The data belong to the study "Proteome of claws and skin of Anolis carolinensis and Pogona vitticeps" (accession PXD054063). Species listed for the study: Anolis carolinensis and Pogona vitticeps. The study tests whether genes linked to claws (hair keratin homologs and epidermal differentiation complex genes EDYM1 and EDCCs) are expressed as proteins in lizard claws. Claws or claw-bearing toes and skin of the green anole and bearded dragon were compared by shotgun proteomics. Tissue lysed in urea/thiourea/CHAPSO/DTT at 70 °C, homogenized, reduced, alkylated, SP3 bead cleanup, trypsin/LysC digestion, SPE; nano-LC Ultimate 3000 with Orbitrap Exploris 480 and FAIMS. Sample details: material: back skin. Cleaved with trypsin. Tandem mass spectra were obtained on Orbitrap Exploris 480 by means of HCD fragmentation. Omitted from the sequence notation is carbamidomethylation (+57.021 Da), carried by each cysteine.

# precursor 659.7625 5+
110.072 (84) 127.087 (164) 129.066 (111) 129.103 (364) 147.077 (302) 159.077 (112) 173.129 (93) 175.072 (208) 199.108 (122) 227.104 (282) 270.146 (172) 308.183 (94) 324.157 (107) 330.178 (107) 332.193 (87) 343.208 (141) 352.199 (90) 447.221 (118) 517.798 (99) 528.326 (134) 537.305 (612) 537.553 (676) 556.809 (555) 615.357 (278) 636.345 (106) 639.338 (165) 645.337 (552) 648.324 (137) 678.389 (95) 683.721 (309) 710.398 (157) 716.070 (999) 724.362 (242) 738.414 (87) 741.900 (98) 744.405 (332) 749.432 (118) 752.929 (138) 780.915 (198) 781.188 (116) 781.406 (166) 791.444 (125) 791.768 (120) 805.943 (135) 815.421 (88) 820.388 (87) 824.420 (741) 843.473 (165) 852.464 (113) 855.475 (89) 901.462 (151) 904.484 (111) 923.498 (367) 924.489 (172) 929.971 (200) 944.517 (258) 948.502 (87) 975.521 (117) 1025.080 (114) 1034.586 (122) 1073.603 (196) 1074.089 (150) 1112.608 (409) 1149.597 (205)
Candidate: SSITLHVNAPEPPEIVKELQPATVESGKPAR (very high, 99%)
Modified residues: none; Elemental formula: C145H240N40O47; Calculated mass: 3293.7620 Da; Precursor error: +4.3 ppm; Explained intensity: 50%; Backbone bonds with an ion: 17 of 30; Protein match: Titin (TTN, A0ABM5EUM0); Protein positions: 3173-3203; Species: Pogona vitticeps; Neutral mass: 3293.776 Da; Residues whose order the peaks leave open: I3-H6, P10-E11, P13-I15, E18-Q20, P21-A22, G27-K28, P29-R31
Labelled peaks:
343.21 y3
528.33 y5
615.36 y6
308.18 y6++
744.41 y7
843.47 y8
944.52 y9
1112.61 y11
556.81 y11++
741.90 y14++
805.94 y15++
855.48 y16++
1025.08 y19++
683.72 y19+++
1073.60 y20++
716.07 y20+++
791.44 y22+++
175.07 b2
639.34 b6
738.41 b7
852.46 b8
923.50 b9
1149.60 b11
270.15 b3-H2O
147.08 a2
199.11 int PE-CO
227.10 int PE
324.16 int PEP
352.20 int TLH
110.07 imm H